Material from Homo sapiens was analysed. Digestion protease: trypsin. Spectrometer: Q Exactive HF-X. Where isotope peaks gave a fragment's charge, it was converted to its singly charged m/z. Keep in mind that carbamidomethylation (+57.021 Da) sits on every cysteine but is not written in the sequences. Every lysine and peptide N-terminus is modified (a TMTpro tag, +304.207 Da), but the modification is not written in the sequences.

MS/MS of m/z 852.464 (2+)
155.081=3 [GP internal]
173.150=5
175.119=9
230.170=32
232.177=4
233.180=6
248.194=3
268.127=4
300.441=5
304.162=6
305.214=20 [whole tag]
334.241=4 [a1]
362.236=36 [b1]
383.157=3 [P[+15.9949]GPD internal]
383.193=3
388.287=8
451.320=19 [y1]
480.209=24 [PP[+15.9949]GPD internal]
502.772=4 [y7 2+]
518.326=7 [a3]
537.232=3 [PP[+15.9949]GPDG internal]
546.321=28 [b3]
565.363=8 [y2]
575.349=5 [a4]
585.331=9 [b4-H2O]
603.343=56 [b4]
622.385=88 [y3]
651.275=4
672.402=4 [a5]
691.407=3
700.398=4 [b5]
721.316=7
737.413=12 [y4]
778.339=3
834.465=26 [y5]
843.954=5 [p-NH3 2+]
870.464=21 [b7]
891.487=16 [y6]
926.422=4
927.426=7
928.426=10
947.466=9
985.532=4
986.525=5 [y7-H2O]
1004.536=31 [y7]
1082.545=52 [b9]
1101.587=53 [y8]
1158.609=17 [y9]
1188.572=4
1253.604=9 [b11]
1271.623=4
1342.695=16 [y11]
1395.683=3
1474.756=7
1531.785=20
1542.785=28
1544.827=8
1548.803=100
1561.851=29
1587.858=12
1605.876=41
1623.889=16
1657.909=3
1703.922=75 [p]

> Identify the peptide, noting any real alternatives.
GPSGPP[+15.9949]GPDGNK (fairly high)